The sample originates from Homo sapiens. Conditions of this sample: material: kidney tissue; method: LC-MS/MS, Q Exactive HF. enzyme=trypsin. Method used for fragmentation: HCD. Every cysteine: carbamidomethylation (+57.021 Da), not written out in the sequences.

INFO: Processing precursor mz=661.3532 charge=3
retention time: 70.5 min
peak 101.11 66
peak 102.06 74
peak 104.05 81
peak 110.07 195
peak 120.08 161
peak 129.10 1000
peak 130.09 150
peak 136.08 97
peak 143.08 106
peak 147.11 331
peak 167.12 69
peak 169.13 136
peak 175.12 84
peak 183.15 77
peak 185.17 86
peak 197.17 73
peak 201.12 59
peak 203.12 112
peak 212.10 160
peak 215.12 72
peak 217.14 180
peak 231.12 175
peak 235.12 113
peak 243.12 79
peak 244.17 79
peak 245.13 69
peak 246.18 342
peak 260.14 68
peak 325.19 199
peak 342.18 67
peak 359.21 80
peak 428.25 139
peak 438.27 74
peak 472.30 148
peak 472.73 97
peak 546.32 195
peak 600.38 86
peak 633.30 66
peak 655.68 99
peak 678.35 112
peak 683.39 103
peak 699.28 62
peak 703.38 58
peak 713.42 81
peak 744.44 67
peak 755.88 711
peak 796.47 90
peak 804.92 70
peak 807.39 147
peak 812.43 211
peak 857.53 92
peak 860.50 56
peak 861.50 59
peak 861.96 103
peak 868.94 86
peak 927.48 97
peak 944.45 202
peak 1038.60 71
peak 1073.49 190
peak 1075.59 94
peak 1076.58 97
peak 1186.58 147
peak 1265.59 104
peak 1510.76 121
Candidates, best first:
1. KMVLPNLLEHETMAEVK, 99%
Formula: C87H148N22O26S2
Monoisotopic mass: 1981.0377 Da
Matched intensity: 71%
Taxon: Homo sapiens
Neutral mass: 1981.038 Da
Order not fixed by the main ion series: P5-N6, M13-E15
Annotated peaks: 129.10: y1-H2O, 755.88: y13 2+, 246.18: y2, 147.11: y1, 812.43: y14 2+, 944.45: y8, 325.19: internal LPN, 110.07: Imm-H, 1073.49: y9, 231.12: internal MV, 212.10: internal PN, 130.09: y1-NH3, 472.30: b4, 1186.58: y10, 807.39: y7, 428.25: y4-H2O, 1510.76: y13, 203.12: internal MV-CO, 678.35: y6, 861.96: y15 2+, 683.39: b6, 655.68: parent-NH3 3+, 927.48: y16 2+, 472.73: y8 2+, 796.47: b7, 868.94: b15 2+, 104.05: Imm-M, 359.21: b3, 243.12: b2-NH3, 102.06: Imm-E, 438.27: internal LPNL, 215.12: y4-NH3 2+, 1038.60: b9, 260.14: b2, 342.18: b3-NH3, 101.11: a1, 703.38: b12 2+